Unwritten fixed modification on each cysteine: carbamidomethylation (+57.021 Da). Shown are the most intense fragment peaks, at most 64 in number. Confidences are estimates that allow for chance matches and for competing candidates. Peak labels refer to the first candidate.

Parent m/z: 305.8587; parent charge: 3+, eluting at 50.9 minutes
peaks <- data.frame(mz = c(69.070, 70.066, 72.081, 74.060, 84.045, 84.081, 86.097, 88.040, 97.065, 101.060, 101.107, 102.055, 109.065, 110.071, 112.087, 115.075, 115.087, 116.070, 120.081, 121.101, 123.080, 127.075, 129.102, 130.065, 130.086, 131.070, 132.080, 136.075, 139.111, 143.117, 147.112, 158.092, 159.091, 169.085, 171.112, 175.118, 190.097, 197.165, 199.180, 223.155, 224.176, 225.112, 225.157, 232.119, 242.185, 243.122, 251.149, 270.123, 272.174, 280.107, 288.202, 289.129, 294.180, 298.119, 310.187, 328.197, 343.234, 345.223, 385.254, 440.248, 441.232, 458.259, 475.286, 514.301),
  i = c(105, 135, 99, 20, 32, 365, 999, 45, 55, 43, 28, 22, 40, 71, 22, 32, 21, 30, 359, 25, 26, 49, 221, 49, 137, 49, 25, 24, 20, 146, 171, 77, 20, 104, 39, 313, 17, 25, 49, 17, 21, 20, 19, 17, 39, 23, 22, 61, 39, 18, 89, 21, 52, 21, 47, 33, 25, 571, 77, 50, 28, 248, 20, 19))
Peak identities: 175.118 y(1) +R; 288.202 y(2) +I; 345.223 y(3) +G; 242.185 b(2) +KL; 343.234 b(3) +T; 458.259 b(4) +D; 158.092 y(1)-NH3; 328.197 y(3)-NH3; 224.176 b(2)-H2O; 225.157 b(2)-NH3; 440.248 b(4)-H2O; 441.232 b(4)-NH3; 101.107 a(1); 143.117 IG-CO internal; 171.112 IG internal; 74.060 imm. T; 84.081 imm. K-NH3; 86.097 imm. L/I; 88.040 imm. D; 112.087 imm. R-NH3
Proposed peptide: KLTDIGIR
Certainty: 99%
Modifications: none; Monoisotopic mass: 914.5549 Da; Matched intensity: 56%; Protein: Long-chain specific acyl-CoA dehydrogenase, mitochondrial (Acadl, A0A0R4J083); Position in protein: 43-50; Protein's organism: Mus musculus

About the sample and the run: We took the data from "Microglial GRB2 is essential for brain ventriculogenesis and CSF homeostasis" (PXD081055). The sample was sourced from Mus musculus. Sample conditions: material: whole brain; genotype: wild type (Grb2 fl/fl control). Proteins were cut into peptides with trypsin. The measurements used Q Exactive Plus as the mass spectrometer and HCD for fragmentation.